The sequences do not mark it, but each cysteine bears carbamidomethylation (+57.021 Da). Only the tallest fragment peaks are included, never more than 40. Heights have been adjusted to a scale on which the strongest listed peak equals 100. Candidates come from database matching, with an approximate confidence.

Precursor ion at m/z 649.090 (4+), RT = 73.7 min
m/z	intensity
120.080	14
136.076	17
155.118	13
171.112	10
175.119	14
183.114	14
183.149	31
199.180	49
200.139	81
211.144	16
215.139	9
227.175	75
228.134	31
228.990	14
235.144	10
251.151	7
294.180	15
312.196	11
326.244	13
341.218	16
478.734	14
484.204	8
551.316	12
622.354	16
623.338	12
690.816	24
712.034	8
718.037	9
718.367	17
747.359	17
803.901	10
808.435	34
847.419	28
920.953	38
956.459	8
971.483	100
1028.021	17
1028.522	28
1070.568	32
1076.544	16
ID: NLLTPLTFSLIHATDFADRYER 99%
Molecular formula: C118H181N31O35 | Matched intensity: 76% | Backbone bonds with an ion: 12 of 21 | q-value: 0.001 | Order not shown by the fragments: N1-L2, H12-D15, F16-E21
Peak assignments:
120.080	14	immonium F
136.076	17	immonium Y
155.118	13	?
171.112	10	?
175.119	14	y1
183.114	14	?
183.149	31	int(PL-28)
199.180	49	int(LL-28)
200.139	81	a2
211.144	16	int(PL)
215.139	9	int(LT)
227.175	75	int(LL)
228.134	31	b2
228.990	14	?
235.144	10	?
251.151	7	int(IH)
294.180	15	?
312.196	11	?
326.244	13	?
341.218	16	b3
478.734	14	y7^2
484.204	8	?
551.316	12	?
622.354	16	?
623.338	12	?
690.816	24	y11^2
712.034	8	?
718.037	9	y18^3
718.367	17	y18^3 M+1
747.359	17	y12^2
803.901	10	y13^2
808.435	34	?
847.419	28	y14^2
920.953	38	y15^2
956.459	8	y7
971.483	100	y16^2
1028.021	17	y17^2
1028.522	28	y17^2 M+1
1070.568	32	?
1076.544	16	y18^2

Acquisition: Experimental condition: organism: Metallosphaera javensis and Candidatus Micrarchaeota ARM-1; material: whole cells; treatment: co-culture with symbiont ARM-1. Digestion of the proteins employed trypsin. How were the spectra acquired? On Orbitrap Exploris 480, using HCD.